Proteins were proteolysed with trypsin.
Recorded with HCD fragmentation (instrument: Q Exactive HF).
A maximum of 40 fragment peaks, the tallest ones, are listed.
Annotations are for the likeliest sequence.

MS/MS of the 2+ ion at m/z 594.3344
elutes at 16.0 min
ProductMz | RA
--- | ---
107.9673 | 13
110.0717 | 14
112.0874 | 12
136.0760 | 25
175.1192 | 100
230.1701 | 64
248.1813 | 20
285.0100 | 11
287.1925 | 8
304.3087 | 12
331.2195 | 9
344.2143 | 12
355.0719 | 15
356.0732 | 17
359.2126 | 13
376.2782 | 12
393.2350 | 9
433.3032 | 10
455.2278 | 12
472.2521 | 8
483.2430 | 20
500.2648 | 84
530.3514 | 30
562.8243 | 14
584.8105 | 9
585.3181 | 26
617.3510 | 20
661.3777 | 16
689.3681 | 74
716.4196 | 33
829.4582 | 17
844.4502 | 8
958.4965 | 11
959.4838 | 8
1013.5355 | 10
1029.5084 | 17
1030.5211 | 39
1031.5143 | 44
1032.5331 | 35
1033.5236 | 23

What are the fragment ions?
mz,ion
175.12,y1
472.25,y4
844.45,y8
344.21,b1
617.35,b4
716.42,b5
1013.54,b8
455.23,y4-NH3
500.26,b3-H2O
585.32,precursor-H2O++
112.09,imm R-NH3
230.17,whole tag

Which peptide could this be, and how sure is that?
[+229.1629]-NSSVVPAER (strong)

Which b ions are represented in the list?
b1, b4, b5 and b8.

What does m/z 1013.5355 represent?
m/z 1013.5355 represents b8, namely the first 8 residues (NSSVVPAE), charge 1+.